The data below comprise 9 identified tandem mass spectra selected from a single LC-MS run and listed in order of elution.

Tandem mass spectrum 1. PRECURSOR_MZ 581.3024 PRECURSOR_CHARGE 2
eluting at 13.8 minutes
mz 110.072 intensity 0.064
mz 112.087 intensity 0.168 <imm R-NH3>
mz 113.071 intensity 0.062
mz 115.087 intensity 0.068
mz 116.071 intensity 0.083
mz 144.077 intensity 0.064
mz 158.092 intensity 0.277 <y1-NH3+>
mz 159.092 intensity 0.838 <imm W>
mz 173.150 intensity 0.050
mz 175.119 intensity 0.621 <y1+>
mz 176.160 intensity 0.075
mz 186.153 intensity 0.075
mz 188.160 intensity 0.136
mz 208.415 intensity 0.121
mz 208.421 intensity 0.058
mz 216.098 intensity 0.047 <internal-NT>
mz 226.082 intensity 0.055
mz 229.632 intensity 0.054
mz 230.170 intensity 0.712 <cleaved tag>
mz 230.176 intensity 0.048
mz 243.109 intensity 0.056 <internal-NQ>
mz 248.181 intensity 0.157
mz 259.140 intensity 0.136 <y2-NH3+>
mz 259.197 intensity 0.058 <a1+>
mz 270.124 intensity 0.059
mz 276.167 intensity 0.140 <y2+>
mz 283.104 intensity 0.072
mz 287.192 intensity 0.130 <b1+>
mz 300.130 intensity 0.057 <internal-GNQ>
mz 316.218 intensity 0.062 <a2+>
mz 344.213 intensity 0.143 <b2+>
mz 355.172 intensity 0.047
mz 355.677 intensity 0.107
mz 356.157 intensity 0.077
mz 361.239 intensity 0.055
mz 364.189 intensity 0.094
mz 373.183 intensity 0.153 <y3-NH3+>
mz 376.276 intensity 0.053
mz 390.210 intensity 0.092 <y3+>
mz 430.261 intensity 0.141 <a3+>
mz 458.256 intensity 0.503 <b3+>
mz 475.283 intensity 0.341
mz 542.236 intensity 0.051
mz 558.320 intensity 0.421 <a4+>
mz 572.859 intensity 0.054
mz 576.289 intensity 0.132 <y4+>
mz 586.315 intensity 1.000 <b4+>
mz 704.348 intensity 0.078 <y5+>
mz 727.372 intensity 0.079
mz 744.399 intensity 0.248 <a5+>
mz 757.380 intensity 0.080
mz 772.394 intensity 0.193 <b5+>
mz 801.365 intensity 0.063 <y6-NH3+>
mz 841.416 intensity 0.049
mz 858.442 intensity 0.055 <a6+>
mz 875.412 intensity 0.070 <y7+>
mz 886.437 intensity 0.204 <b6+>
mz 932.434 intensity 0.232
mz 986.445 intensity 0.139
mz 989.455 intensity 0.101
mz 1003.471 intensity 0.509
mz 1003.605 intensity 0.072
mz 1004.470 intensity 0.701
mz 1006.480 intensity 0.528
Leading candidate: (tmt)-GGNQWNTR
Chance of being right: 0.99

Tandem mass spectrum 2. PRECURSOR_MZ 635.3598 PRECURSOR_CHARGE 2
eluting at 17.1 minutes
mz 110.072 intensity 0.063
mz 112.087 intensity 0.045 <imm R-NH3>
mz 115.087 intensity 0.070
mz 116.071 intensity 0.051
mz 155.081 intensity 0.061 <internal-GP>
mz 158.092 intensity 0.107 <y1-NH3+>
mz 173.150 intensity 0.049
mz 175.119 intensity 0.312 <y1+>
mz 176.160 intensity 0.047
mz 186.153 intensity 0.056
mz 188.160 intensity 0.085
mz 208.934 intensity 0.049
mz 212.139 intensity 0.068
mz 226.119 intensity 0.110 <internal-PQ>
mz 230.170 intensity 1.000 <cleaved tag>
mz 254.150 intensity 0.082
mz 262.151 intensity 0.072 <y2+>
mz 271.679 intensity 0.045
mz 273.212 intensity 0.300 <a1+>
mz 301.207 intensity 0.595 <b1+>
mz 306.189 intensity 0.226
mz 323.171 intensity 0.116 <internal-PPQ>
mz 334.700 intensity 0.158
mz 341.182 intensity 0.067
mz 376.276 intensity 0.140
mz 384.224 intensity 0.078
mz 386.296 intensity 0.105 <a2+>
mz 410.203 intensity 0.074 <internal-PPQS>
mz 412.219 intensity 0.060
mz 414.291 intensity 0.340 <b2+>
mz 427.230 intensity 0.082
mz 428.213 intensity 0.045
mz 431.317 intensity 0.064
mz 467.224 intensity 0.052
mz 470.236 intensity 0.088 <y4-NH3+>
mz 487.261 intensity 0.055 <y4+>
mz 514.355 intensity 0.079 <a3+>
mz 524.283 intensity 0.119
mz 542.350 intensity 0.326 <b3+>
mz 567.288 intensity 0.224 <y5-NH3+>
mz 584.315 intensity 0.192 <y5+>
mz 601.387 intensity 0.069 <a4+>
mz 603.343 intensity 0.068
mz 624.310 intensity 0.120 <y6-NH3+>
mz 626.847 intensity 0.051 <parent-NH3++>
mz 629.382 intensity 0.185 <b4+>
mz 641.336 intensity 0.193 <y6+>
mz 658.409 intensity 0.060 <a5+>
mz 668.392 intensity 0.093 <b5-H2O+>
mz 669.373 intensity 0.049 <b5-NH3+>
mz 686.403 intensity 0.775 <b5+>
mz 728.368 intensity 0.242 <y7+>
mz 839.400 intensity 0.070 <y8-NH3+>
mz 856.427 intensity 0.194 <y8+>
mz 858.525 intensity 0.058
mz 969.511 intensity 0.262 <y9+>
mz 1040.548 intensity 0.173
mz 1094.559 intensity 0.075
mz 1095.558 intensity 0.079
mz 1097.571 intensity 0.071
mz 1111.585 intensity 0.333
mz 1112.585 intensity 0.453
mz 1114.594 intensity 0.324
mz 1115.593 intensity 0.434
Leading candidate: (tmt)-ALQSGPPQSR
Chance of being right: 0.99

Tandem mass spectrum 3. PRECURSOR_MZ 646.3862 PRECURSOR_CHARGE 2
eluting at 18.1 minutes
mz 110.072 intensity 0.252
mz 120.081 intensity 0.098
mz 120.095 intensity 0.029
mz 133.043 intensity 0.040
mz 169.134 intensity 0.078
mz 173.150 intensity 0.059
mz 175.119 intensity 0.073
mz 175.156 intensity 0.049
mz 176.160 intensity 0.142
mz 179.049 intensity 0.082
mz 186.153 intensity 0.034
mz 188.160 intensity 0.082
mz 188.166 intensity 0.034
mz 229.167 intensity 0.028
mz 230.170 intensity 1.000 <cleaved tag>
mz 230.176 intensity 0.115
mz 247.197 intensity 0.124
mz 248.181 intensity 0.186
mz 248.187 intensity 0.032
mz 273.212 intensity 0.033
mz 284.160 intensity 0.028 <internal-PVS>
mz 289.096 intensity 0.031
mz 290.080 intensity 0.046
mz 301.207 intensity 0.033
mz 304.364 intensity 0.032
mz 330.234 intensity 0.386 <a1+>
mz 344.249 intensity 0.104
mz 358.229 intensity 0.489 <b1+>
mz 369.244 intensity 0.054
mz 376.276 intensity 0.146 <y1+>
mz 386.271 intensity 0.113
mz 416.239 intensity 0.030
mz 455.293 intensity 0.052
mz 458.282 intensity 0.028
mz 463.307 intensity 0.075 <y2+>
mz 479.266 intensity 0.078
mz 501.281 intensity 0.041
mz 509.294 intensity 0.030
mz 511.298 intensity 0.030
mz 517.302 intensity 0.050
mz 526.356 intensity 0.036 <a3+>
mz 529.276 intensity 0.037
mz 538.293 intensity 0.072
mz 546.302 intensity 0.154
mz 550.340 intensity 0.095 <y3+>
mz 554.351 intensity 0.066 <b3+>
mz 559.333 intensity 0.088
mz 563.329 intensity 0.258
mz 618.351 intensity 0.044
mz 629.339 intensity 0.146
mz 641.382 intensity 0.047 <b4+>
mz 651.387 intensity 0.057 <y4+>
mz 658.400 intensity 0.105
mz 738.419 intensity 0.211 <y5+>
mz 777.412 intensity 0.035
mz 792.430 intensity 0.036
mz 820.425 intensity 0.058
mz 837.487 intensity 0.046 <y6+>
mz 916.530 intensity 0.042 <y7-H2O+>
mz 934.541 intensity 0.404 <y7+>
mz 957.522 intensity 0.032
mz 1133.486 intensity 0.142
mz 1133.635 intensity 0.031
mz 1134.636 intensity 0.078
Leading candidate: (tmt)-QPVSTSSK(tmt)
Chance of being right: 0.99

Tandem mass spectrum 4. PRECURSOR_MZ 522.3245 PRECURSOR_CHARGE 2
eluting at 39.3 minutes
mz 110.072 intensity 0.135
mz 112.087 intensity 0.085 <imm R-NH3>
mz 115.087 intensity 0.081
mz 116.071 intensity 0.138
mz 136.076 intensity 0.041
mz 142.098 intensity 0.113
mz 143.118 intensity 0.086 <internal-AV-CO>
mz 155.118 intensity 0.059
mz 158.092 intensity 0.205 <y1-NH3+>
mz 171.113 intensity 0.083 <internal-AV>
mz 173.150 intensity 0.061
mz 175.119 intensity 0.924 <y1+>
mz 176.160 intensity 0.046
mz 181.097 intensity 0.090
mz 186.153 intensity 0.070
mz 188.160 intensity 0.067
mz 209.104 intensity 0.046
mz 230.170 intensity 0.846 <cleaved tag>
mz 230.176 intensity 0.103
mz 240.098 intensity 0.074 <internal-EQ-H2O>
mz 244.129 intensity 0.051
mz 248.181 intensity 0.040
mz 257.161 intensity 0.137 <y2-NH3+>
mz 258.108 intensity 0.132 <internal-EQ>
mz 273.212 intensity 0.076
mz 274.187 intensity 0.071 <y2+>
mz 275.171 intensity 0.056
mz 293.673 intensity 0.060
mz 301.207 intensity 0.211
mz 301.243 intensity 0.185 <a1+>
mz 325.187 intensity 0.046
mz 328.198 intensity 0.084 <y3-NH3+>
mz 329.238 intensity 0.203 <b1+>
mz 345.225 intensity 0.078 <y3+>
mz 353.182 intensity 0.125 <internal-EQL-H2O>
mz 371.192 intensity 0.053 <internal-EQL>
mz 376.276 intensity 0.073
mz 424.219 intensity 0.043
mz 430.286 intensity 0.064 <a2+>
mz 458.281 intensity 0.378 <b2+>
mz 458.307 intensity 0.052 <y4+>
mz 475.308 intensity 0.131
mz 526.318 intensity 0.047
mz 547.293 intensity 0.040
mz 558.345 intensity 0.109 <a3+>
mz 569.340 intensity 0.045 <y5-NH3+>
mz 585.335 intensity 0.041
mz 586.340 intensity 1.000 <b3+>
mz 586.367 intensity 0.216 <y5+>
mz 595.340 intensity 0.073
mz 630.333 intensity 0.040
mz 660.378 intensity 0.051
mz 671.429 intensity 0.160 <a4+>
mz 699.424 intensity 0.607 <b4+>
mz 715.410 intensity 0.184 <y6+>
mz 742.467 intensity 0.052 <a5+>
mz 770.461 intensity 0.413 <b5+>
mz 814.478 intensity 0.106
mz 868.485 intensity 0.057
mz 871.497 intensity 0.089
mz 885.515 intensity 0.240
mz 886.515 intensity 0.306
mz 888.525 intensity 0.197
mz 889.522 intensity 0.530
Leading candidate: (tmt)-VEQLAVR
Chance of being right: 0.99

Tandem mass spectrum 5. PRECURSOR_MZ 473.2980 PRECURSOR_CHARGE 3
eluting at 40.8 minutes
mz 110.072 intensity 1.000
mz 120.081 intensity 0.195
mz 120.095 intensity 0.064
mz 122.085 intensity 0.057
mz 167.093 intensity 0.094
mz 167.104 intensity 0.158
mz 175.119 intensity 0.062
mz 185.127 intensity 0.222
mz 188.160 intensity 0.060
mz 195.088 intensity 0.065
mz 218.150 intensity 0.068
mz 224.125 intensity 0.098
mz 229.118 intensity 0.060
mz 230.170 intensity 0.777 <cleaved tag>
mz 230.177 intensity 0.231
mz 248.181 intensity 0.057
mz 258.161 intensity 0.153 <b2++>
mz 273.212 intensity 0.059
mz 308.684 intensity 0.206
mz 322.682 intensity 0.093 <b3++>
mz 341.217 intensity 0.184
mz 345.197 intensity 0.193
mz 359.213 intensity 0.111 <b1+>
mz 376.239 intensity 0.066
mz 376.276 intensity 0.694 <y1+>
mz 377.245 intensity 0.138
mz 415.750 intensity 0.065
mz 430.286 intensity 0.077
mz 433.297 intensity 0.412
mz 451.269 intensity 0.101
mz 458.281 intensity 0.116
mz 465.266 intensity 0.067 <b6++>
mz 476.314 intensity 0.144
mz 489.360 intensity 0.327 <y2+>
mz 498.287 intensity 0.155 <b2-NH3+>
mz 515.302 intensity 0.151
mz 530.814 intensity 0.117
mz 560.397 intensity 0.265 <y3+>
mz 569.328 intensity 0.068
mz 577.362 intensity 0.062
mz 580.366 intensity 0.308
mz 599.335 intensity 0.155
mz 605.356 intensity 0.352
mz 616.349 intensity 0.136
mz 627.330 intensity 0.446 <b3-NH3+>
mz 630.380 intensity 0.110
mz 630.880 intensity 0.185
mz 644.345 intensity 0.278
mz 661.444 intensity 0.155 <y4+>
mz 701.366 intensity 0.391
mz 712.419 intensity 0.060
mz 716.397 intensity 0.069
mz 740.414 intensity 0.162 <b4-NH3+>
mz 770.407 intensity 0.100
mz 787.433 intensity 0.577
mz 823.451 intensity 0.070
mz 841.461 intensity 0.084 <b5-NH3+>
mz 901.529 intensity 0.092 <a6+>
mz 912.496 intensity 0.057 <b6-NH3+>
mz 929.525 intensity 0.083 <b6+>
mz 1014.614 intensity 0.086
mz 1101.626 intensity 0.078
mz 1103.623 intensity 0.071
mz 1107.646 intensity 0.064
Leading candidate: (tmt)-ERELTALK(tmt)
Chance of being right: 0.99

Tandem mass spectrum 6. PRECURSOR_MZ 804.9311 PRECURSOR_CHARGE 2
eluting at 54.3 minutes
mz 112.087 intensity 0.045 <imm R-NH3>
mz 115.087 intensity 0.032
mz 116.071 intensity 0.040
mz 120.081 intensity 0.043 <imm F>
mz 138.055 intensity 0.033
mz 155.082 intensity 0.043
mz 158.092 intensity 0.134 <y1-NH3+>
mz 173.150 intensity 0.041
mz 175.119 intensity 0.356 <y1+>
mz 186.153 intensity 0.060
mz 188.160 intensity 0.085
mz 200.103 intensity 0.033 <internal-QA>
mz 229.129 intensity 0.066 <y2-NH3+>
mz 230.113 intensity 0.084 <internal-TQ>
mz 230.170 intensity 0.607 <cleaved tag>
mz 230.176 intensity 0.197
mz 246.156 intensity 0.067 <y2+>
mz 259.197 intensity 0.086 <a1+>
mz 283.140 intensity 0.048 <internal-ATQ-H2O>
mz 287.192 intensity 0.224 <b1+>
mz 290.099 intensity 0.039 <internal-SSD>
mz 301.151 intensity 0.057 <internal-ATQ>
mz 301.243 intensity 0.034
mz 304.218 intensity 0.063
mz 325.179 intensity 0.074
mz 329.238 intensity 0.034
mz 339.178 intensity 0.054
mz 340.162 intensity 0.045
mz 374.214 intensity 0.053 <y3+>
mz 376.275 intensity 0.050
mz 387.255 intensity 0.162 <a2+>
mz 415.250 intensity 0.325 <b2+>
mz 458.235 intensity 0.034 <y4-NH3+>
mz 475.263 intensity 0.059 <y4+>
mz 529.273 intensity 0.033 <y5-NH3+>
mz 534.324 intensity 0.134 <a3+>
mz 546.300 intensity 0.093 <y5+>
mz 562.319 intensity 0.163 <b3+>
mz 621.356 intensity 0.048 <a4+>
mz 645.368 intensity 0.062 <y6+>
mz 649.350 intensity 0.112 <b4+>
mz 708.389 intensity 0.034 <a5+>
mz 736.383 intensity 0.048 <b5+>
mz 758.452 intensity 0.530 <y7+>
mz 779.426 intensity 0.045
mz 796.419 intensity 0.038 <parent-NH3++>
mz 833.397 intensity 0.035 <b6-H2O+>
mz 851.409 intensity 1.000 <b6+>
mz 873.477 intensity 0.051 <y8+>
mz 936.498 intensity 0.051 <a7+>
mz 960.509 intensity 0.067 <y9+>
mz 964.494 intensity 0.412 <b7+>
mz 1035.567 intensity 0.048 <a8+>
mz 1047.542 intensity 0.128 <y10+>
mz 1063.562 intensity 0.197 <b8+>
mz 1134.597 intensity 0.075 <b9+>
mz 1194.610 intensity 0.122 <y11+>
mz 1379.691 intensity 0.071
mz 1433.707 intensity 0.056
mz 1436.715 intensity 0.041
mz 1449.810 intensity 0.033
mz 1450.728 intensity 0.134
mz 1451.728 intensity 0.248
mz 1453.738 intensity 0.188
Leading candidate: (tmt)-GQFSSDLVATQAR
Chance of being right: 0.99

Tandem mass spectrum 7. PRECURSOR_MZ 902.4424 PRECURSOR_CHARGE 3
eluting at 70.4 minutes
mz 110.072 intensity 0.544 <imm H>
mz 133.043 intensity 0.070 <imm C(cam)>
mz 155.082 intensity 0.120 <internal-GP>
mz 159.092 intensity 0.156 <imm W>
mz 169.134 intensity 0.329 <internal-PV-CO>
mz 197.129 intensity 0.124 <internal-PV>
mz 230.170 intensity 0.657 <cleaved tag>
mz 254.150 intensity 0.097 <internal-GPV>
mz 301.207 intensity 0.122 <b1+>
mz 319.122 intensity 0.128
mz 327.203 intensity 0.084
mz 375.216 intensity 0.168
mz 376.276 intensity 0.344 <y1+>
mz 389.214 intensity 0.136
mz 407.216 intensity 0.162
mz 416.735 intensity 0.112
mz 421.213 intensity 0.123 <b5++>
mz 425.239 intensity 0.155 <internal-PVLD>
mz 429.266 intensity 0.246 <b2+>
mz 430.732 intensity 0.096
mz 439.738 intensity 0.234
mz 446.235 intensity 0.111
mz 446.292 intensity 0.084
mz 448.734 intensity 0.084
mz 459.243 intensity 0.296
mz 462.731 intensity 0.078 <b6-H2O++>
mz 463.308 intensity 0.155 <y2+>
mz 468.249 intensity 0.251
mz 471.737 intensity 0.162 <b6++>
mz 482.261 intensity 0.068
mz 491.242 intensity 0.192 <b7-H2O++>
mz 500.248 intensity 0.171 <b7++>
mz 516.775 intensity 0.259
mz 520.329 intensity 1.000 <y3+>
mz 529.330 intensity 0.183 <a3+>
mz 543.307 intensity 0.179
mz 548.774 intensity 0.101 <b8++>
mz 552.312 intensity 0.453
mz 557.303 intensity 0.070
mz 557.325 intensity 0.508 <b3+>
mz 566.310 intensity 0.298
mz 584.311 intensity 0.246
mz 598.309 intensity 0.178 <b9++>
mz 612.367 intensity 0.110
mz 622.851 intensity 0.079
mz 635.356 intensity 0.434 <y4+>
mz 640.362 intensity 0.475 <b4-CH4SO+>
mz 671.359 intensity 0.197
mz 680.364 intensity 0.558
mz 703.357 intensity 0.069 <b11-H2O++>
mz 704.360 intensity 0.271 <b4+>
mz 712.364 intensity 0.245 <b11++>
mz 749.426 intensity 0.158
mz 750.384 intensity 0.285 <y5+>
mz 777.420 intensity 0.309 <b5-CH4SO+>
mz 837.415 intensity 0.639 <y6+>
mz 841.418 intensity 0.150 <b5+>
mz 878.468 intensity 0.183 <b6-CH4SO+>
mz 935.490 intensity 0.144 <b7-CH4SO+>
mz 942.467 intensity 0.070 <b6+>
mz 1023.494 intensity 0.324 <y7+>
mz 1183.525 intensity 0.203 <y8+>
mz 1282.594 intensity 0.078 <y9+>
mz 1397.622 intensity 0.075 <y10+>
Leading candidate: (tmt)-AQQM(ox)HTGPVLDVC(cam)WSDDGSK(tmt)
Chance of being right: 0.99

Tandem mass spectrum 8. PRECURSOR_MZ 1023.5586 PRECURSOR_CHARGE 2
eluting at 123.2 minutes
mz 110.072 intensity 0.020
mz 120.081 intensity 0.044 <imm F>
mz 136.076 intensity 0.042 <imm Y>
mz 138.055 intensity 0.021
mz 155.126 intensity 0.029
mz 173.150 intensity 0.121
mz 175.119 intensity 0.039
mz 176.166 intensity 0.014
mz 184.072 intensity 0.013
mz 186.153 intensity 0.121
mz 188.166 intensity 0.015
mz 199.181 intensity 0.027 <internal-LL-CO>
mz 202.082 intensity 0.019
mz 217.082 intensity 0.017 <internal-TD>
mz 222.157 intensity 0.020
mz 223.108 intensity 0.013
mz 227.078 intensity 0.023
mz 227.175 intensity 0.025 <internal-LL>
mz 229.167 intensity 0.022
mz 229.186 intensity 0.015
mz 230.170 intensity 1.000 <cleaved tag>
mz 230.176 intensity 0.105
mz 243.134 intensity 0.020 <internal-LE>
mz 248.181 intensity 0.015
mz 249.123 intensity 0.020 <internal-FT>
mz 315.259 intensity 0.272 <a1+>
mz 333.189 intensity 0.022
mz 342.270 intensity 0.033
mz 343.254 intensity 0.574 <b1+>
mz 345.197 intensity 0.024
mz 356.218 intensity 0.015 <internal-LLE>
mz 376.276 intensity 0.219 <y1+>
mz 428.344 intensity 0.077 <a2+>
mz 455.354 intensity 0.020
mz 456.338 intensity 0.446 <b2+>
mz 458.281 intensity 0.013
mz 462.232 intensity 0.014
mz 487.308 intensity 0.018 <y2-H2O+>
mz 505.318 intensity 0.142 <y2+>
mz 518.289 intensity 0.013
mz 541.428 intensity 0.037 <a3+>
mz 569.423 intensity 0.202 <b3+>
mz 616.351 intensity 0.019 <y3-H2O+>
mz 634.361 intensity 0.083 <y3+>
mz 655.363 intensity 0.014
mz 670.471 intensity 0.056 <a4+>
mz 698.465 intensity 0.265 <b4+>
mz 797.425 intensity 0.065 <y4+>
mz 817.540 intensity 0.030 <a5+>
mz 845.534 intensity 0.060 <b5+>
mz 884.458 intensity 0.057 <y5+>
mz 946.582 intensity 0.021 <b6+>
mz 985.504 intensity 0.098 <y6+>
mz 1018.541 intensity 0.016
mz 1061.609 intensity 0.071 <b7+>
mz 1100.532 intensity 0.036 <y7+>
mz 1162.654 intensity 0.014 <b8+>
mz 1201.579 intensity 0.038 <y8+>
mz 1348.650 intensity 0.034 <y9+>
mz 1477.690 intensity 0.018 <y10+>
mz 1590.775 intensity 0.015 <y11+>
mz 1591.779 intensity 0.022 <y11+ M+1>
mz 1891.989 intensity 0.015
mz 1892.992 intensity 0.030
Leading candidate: (tmt)-LLLEFTDTSYEEK(tmt)
Chance of being right: 0.99

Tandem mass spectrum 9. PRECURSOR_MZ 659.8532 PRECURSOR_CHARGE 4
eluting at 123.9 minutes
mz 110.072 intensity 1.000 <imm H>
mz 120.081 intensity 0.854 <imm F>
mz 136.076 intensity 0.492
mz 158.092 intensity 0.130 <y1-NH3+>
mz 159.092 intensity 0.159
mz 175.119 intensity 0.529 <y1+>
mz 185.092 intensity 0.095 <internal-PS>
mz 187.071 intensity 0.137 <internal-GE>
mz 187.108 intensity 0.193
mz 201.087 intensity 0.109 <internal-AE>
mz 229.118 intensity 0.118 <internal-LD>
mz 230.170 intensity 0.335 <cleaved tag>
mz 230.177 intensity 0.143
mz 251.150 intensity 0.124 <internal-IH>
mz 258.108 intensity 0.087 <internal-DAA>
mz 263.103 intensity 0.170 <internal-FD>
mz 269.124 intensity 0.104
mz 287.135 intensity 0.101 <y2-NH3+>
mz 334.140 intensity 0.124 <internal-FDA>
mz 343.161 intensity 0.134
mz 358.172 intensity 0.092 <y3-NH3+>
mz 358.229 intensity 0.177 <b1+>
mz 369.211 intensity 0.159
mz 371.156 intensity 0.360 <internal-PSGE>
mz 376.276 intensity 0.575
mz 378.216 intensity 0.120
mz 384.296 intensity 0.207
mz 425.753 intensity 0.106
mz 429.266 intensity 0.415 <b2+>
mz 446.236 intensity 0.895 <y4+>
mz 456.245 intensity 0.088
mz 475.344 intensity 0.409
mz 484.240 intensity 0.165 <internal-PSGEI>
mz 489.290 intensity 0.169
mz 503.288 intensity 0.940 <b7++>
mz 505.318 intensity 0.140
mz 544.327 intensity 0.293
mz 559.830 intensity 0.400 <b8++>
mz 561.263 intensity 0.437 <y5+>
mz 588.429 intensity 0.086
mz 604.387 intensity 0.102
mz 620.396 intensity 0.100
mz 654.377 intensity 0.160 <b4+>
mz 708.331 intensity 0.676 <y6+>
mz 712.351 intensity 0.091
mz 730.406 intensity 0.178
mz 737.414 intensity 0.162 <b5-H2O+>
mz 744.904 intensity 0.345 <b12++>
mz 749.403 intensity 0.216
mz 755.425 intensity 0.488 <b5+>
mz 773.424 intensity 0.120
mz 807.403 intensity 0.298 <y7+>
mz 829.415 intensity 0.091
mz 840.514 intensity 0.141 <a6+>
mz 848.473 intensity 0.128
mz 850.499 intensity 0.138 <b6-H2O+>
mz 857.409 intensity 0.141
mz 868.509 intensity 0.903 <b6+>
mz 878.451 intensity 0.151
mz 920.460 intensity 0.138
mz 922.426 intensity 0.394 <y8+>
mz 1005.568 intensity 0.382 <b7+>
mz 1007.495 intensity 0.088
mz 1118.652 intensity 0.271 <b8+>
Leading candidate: (tmt)-QAPQTIHLPSGEILDVFDAAER
Chance of being right: 0.99

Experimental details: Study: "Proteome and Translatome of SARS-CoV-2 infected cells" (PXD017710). The biological material was derived from Homo sapiens. Sample conditions: run type: fraction series; material: cells; fraction: 4. Peptides were produced with trypsin as the protease. MS/MS on Q Exactive HF, fragmentation by HCD.